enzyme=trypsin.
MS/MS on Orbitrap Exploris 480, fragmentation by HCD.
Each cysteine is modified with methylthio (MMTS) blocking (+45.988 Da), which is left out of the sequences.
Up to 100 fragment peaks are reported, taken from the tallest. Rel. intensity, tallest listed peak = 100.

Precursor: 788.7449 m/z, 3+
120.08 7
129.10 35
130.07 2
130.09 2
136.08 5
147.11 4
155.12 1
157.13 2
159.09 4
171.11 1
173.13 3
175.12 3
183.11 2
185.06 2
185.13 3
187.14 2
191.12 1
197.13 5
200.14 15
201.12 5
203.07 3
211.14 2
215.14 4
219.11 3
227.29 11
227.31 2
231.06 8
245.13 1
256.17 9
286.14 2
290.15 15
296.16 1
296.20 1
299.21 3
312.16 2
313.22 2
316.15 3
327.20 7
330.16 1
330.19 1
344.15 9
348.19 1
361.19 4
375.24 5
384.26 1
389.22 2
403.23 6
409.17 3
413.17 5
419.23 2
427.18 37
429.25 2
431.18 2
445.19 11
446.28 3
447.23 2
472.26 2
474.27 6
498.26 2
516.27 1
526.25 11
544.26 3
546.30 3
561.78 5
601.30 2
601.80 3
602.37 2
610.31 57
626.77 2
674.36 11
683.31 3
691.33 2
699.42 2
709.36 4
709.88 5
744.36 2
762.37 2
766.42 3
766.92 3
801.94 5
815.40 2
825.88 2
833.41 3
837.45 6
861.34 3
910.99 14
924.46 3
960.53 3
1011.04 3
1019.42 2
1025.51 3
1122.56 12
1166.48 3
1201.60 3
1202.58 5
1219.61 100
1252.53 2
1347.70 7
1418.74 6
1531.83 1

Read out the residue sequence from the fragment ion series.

For the precursor at m/z 788.7449 in charge state 3+, the neutral mass is 2363.213 Da.

y series read C-terminus first; origin at water plus a proton (19.018):
y1 175.12: +156.10 = R
y? 447.23: +272.11 = a gap that this step does not resolve
y? 546.30: +99.07 = V
y? 709.36: +163.06 = Y
y? 924.46: +215.10 = tentatively N + T, or Q + S, order unknown
y? 1025.51: +101.05 = T
y? 1122.56: +97.05 = P
y? 1219.61: +97.05 = P
y? 1347.70: +128.09 = K
y? 1418.74: +71.04 = A
y? 1531.83: +113.09 = L/I
End of the y ladder to MH+: 832.39 = a gap that this step does not resolve

b ladder, starting at 1.007 for a proton, read from the N-terminus:
b2 231.06: +230.05 = perhaps D + D
b3 344.15: +113.09 = L/I
b4 445.19: +101.04 = T
b5 544.26: +99.07 = V
b6 691.33: +147.07 = F
b7 762.37: +71.04 = A
b8 833.41: +71.04 = A

That gives [gap 230.05]LTVFAALAKPPT[gap 215.10]YV[gap 272.11]R; these steps do not settle the rest. Mass does not tell L from I, so L stands for either.

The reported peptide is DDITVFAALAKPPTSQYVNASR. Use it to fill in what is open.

- DD: calculated 230.054, observed 230.05
- SQ: calculated 215.091, observed 215.10
- NAS: calculated 272.112, observed 272.11
The whole peptide comes to 2363.212 Da, against 2363.213 measured.

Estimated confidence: near certain, 99%
Peaks accounted for: imm. F at 120.08, imm. Y at 136.08, int AL-28 at 157.13, int TV-28 at 173.13, y1 at 175.12, int TV-18 at 183.11, int AL at 185.13, int IT-28 at 187.14, int FA-28 at 191.12, int IT-18 at 197.13, int AK at 200.14, int TV at 201.12, a2 at 203.07, int IT at 215.14, int FA at 219.11, b2 at 231.06, y2-17 at 245.13, int AAL at 256.17, int PTS at 286.14, int FAA at 290.15, int PPT at 296.16, int DIT-18 at 312.16, int LAK at 313.22, a3 at 316.15, int AALA at 327.20, int DIT at 330.16, b3 at 344.15, int TVF at 348.19, int ALAK at 384.26, int VFAA at 389.22, int FAAL at 403.23, int TVFA at 419.23, b4-18 at 427.18, b4 at 445.19, y4 at 447.23, a5 at 516.27, b5-18 at 526.25, b5 at 544.26, y5 at 546.30, y10(2+) at 561.78, y11-18(2+) at 601.30, y11(2+) at 610.31, y12(2+) at 674.36, b6 at 691.33, y6 at 709.36, y13(2+) at 709.88, b7-18 at 744.36, b7 at 762.37, y14(2+) at 766.42, y14(2+)+i at 766.92, y15(2+) at 801.94, b8-18 at 815.40, b8 at 833.41, y16(2+) at 837.45, y17(2+) at 910.99, y8 at 924.46, y18(2+) at 960.53, y19(2+) at 1011.04, y9 at 1025.51, y10 at 1122.56, y11-18 at 1201.60, y11-17 at 1202.58, y11 at 1219.61, y12 at 1347.70, y13 at 1418.74, y14 at 1531.83